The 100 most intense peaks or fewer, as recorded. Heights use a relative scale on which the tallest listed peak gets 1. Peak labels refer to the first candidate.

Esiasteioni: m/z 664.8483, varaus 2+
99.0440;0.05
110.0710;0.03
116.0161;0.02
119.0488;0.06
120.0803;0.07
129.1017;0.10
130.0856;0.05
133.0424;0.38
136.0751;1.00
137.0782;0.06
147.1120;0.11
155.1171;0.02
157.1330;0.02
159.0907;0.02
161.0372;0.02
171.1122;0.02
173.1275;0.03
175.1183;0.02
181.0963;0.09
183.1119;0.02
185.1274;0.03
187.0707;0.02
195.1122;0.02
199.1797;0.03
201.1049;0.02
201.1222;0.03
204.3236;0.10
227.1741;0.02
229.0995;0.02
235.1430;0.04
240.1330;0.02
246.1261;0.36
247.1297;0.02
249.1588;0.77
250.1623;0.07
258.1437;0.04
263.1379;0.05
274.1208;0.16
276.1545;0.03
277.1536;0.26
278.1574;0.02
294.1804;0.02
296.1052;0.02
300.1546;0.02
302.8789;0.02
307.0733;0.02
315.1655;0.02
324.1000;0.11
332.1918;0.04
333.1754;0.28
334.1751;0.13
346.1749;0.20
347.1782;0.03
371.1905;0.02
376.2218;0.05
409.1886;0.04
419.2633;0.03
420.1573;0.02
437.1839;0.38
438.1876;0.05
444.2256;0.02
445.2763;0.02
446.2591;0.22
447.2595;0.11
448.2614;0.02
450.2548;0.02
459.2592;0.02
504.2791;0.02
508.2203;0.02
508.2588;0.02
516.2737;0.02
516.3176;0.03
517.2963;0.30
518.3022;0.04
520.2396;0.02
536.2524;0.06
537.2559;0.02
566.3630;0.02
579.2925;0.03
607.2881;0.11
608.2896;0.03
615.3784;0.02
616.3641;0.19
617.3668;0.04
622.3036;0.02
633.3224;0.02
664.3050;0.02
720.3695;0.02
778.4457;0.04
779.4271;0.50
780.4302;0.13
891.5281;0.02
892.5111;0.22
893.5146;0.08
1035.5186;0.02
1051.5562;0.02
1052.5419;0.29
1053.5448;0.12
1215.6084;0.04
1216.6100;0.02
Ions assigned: 147.11 y1 +K, 276.15 y2 +Q[Deamidated], 333.18 y3 +G, 446.26 y4 +I, 517.30 y5 +A, 616.36 y6 +V, 779.43 y7 +Y, 892.51 y8 +I, 1052.54 y9 +C[Carbamidomethyl], 1215.61 y10 +Y, 277.15 b2 +LY, 437.18 b3 +C[Carbamidomethyl], 129.10 y1-H2O, 130.09 y1-NH3, 258.14 y2-H2O, 315.17 y3-H2O, 249.16 a2, 409.19 a3, 157.13 AI-CO internal, 171.11 VA internal, 185.13 AI internal, 187.07 GQ[Deamidated] internal, 235.14 YV-CO internal, 246.13 C[Carbamidomethyl]I-CO internal, 263.14 YV internal, 274.12 C[Carbamidomethyl]I internal, 296.11 YC[Carbamidomethyl]-CO internal, 300.15 IGQ[Deamidated] internal, 324.10 YC[Carbamidomethyl] internal, 334.18 YVA internal, 371.19 AIGQ[Deamidated] internal, 376.22 IYV internal, 447.26 IYVA internal, 536.25 C[Carbamidomethyl]IYV internal, 133.04 C(cam) immonium, 136.08 Y immonium, 137.08 Y immonium iso1, 247.13 C[Carbamidomethyl]I-CO internal iso1, 250.16 a2 iso1, 278.16 b2 iso1, 438.19 b3 iso1, 448.26 IYVA internal iso1, 518.30 y5 iso1, 537.26 C[Carbamidomethyl]IYV internal iso1, 617.37 y6 iso1, 780.43 y7 iso1, 893.51 y8 iso1, 1053.54 y9 iso1, 1216.61 y10 iso1
Best match: LYC[Carbamidomethyl]IYVAIGQ[Deamidated]K - secure
Elemental formula: C62H97N13O17S; Mass error: -1.9 ppm; Bond coverage: 10 of 10; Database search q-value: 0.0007; Organism: Mus musculus; Residues whose order the peaks leave open: none

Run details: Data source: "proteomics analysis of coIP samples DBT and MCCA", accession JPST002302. The biological material was derived from Mus musculus. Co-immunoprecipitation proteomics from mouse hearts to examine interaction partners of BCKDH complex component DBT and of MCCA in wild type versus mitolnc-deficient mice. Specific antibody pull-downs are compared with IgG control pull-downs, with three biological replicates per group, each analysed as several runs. The sample: treatment: anti-DBT antibody pull-down. The proteins had been digested by trypsin. The instrument was Q Exactive, and the fragmentation method was HCD.